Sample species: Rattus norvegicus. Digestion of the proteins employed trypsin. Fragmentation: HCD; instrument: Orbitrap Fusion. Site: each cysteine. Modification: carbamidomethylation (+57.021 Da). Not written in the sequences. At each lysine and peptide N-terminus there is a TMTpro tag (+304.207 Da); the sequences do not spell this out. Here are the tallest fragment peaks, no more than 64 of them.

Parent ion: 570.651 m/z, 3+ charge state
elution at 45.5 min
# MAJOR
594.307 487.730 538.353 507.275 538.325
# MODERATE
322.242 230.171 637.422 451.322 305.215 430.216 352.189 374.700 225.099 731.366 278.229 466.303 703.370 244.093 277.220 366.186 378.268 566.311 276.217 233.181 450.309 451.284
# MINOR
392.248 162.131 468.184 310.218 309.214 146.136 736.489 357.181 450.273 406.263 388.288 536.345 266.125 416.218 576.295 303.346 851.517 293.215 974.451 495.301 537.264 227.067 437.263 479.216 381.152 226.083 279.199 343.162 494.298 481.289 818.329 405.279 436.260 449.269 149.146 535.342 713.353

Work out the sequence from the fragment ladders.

The precursor at m/z 570.651, charge 3+, has a neutral mass of 1708.931 Da.

Stepping through the y ions from the C-terminus, beginning from water plus a proton (19.018):
y1 451.322: +432.304 = K(+304.21)
y2 538.353: +87.031 = S
y3 637.422: +99.069 = V
y4 736.489: +99.067 = V
y5 851.517: +115.028 = D
From the final y ion to the whole peptide (MH+): 858.42 = a gap of unknown composition

b series, N-terminal end first, starting from the mass of a proton (1.007):
b1 392.248: +391.241 = S with the terminal +304.21
b2 507.275: +115.027 = D
b3 594.307: +87.032 = S
b4 731.366: +137.059 = H
b6 974.451: +243.085 = a gap that may be D + Q, or E + N, or G + W (this step gives no order)

From b 731.366, y 851.517 and the neutral mass: 128.06 = Q

Assigned peptide SDSHQDVVSK, theoretical mass 1708.924 Da.

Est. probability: 0.99
Peak labels: 451.322 = y1; 538.353 = y2; 637.422 = y3; 736.489 = y4; 851.517 = y5; 392.248 = b1; 507.275 = b2; 594.307 = b3; 731.366 = b4; 366.186 = b4++; 430.216 = b5++; 974.451 = b6; 487.730 = b6++; 537.264 = b7++; 481.289 = y6-H2O++; 576.295 = b3-H2O; 713.353 = b4-H2O; 357.181 = b4-H2O++; 479.216 = b6-NH3++; 566.311 = a3; 703.370 = a4; 225.099 = int SH; 244.093 = int QD; 266.125 = int HQ; 343.162 = int QDV; 381.152 = int HQD; 468.184 = int DSHQ; 305.215 = cleaved tag